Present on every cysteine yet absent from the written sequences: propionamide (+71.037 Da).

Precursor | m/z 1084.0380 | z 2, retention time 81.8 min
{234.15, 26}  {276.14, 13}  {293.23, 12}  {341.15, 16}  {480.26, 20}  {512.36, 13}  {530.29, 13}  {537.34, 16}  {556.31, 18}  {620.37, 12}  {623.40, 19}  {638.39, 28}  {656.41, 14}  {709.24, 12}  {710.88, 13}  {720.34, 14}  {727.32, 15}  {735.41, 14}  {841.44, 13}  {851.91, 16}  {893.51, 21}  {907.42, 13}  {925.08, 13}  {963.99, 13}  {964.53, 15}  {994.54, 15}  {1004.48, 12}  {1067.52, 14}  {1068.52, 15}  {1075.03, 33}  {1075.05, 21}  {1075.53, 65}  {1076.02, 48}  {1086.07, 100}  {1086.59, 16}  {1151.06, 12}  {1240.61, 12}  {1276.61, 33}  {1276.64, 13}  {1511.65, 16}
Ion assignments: {"y2": 234.15, "y6": 720.34, "y12": 1511.65, "b6": 656.41, "b5-H2O": 537.34, "b6-H2O": 638.39, "precursor-H2O++": 1075.03, "precursor-NH3++": 1075.53}
Call: QLLSLTNQCFDIEEEVSK
Estimated confidence: 60%
Other candidates: other, 40%
Measured neutral mass: 2166.061 Da

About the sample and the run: Derived from Homo sapiens. Sample conditions: material: cerebral cortex; clinical group: chronic traumatic encephalopathy; extract: sarkosyl-insoluble fraction. The digesting enzyme was trypsin. Measurements were performed with timsTOF Pro as the instrument.